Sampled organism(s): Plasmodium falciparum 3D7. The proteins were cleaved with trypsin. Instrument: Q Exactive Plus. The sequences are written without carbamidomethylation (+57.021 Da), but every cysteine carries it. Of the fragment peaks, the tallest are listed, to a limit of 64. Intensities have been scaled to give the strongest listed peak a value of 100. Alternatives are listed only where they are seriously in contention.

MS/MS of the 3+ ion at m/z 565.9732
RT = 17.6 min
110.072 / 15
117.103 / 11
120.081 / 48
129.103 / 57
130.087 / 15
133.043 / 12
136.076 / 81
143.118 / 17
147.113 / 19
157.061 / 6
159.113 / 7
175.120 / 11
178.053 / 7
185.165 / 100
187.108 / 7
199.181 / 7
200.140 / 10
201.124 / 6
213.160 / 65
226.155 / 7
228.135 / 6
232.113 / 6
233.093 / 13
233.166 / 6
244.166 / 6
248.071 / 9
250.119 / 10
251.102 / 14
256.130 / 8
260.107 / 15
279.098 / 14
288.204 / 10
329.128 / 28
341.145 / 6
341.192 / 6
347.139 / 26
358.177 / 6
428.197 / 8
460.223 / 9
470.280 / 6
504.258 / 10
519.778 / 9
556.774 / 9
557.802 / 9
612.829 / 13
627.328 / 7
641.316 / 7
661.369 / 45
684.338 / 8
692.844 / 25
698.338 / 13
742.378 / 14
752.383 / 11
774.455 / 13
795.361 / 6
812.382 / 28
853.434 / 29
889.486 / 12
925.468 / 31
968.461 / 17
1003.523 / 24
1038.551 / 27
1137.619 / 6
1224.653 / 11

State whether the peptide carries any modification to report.
Nope.

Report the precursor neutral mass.
Take the m/z, subtract 1.00728, multiply what remains by 3, and you get 1694.898 Da.

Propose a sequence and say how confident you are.
  VLVCSVLLNGHYGHK, secure, 99%

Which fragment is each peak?
immonium H 110.072, y1-18 129.103, y1-17 130.087, immonium C(cam) 133.043, immonium Y 136.076, y1 147.113, internal SV-28 159.113, a2 185.165, internal SV 187.108, internal LN-28 200.140, b2 213.160, internal LN 228.135, internal VC-28 232.113, internal CS 248.071, internal VC 260.107, internal VCS-18 329.128, y3 341.192, internal VCS 347.139, internal LVCS 460.223, y4 504.258, y9^2 519.778, y11^2 612.829, y5 641.316, y12-17^2 684.338, y12^2 692.844, y6 698.338, y13^2 742.378, y7-17 795.361, y7 812.382, y8 925.468, y9 1038.551, y10 1137.619, y11 1224.653